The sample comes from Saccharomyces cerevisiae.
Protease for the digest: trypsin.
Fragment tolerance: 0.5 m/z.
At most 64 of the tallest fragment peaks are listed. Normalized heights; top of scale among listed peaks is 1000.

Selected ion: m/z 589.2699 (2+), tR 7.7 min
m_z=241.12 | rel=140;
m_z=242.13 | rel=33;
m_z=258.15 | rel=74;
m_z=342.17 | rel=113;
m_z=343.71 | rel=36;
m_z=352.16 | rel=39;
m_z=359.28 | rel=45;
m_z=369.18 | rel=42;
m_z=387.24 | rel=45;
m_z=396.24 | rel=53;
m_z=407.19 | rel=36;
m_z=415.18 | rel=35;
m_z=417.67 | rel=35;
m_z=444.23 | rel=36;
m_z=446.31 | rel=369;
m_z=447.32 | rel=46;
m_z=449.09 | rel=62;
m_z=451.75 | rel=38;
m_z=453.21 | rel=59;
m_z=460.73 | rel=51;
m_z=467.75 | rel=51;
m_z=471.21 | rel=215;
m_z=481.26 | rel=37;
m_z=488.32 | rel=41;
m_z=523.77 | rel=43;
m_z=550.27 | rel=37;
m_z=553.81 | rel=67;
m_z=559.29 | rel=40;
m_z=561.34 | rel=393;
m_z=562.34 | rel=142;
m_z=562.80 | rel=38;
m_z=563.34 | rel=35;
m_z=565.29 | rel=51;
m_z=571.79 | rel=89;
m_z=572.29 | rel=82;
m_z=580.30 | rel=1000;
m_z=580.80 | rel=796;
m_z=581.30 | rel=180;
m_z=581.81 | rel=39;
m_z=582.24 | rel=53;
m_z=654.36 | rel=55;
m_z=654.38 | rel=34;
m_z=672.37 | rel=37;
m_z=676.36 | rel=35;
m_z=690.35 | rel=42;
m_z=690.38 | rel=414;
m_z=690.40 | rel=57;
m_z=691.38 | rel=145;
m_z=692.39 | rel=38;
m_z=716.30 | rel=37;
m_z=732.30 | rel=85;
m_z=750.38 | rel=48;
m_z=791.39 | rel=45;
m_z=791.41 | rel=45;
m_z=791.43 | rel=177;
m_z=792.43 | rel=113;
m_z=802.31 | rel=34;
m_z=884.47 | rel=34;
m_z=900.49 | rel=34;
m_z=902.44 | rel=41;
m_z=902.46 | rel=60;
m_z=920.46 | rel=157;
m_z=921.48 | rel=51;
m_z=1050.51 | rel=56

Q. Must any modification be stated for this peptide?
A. No reportable modification.

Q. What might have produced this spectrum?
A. QEETEDSALR
Match probability: 0.99

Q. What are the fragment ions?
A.
241.12: b2-NH3
258.15: b2
342.17: y3-NH3
369.18: b3-H2O
387.24: b3
396.24: y7++
446.31: y4
447.32: y4 13C
460.73: y8++
471.21: b4-NH3
488.32: b4
561.34: y5
562.34: y5 13C
580.30: parent-H2O++
672.37: y6-H2O
690.38: y6
732.30: b6
791.43: y7
792.43: y7 13C
802.31: b7-NH3
902.46: y8-H2O
920.46: y8
921.48: y8 13C

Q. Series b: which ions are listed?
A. b2, b3, b4 and b6.

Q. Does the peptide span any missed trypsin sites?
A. The peptide contains none.

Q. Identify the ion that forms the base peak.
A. Peak m/z 580.30 -> parent-H2O++: the whole peptide after loss of water.

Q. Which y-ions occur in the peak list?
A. y4, y5, y6, y7 and y8.